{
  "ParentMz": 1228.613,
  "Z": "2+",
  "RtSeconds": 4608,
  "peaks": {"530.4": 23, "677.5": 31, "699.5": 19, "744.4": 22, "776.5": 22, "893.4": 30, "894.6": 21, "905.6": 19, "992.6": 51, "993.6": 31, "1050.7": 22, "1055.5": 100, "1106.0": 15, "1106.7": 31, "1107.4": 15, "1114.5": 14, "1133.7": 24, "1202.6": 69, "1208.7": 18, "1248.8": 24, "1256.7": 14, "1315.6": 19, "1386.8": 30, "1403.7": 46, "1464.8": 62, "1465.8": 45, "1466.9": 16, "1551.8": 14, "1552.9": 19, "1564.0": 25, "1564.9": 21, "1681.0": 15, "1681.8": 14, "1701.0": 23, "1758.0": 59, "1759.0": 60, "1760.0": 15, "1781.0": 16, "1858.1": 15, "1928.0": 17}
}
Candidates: {"LDQGWVGHVSEDLDEVFALAQK": "firm, 99%"}
Molecular formula: C110H166N28O36 | Intensity explained: 59% | Backbone bonds with an ion: 11 of 21 | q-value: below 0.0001 | Measured neutral mass: 2455.211 Da
Peak assignments: 530.4 y5 | 677.5 y6 | 776.5 y7 | 905.6 y8 | 1133.7 y10 | 1248.8 y11 | 1464.8 y13 | 1564.0 y14 | 1701.0 y15 | 1758.0 y16 | 1050.7 y19 2+ | 699.5 b6 | 893.4 b8 | 992.6 b9 | 1208.7 b11 | 1551.8 b14 | 1681.0 b15 | 894.6 b8 M+1 | 993.6 b9 M+1 | 1465.8 y13 M+1 | 1564.9 y14 M+1 | 1681.8 b15 M+1 | 1759.0 y16 M+1

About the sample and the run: Sample species: Cutibacterium granulosum DSM 20700. The peptides come from proteins digested with trypsin. Instrument: Orbitrap Fusion Lumos, CID. The fragment scans are low resolution (about ±0.5 m/z).